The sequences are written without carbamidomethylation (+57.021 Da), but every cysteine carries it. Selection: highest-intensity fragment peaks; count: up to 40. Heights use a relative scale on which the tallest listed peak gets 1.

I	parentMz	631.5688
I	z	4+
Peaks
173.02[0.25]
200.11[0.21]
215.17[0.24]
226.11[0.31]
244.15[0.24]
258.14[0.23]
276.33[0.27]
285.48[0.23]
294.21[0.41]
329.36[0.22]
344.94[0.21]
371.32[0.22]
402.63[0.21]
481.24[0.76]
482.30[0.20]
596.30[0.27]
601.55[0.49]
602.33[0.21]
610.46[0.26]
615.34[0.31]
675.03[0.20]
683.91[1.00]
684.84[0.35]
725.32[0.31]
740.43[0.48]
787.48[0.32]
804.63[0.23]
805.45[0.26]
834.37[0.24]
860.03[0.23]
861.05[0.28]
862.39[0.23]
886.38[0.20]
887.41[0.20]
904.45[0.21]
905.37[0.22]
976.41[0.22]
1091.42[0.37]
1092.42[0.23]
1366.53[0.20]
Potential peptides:
1. K[Label:13C(6)15N(2)]K[Label:13C(6)15N(2)]DQVTAQEIFQDNHEDGPTAK[Label:13C(6)15N(2)]	0.99
Modifications: a heavy SILAC label on K1, a heavy SILAC label on K2 and a heavy SILAC label on K22 | Protein's organism: Homo sapiens | Residues the ladder does not order: K1-V5, Q8-E9, G18-T20, A21-K22
Explained peaks: 226.11 (y2); 481.24 (y5); 482.30 (y5 M+1); 596.30 (y6); 610.46 (y11(2+)); 615.34 (b5); 683.91 (y12(2+)); 725.32 (y7); 740.43 (y13(2+)); 787.48 (b7); 860.03 (y15-18(2+)); 862.39 (y8); 887.41 (a8); 904.45 (y16(2+)); 976.41 (y9); 1091.42 (y10); 1092.42 (y10 M+1); 1366.53 (y12)

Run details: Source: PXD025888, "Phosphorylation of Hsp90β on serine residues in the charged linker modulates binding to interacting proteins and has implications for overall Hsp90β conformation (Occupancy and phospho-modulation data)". The sample was obtained from Homo sapiens. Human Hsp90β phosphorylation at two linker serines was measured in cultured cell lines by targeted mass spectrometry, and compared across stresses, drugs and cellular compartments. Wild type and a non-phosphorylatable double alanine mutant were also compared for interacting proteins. Hsp90β immunopurified, SDS-PAGE, trypsin/LysC digestion, SILAC heavy reference mixed 1:1; or miST digestion with TiO2 phosphopeptide enrichment. Orbitrap Fusion, nanoLC C18, PRM or DDA. Mass spectrometer used: Orbitrap Fusion. MS2 resolution: low (0.5 m/z tolerance).